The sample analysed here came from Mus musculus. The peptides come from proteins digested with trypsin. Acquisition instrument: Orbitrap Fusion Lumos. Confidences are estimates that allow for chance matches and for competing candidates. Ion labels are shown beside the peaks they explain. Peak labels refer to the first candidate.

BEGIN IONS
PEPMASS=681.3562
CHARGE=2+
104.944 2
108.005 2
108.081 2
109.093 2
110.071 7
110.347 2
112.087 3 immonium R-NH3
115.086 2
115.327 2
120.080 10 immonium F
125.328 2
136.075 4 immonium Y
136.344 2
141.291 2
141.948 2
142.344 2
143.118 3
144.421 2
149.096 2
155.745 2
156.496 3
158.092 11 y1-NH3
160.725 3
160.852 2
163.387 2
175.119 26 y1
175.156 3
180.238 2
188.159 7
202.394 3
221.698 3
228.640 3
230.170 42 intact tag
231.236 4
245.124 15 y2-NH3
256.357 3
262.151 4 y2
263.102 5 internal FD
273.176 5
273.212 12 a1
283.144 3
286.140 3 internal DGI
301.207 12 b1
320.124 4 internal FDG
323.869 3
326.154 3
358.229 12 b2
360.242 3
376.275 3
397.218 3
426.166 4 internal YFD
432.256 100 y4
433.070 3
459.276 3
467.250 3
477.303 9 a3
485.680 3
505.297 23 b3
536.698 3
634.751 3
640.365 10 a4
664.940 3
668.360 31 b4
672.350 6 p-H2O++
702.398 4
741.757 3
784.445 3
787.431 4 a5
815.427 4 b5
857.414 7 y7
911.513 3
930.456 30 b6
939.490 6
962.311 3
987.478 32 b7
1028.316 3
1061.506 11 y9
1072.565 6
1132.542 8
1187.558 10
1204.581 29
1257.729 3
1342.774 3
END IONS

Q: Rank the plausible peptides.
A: [TMT6plex]-AGFYFDGISR (confident, 99%)

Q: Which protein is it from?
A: Fibulin-1 (Fbln1, Q08879), residues 388 to 397.

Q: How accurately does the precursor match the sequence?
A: From the calculated m/z, 681.3562, an error of 0.0 ppm follows.

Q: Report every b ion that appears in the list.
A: b1, b2, b3, b4, b5, b6 and b7.

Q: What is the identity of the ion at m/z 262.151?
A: The ion y2 accounts for m/z 262.151: the last 2 residues (SR), charge 1+.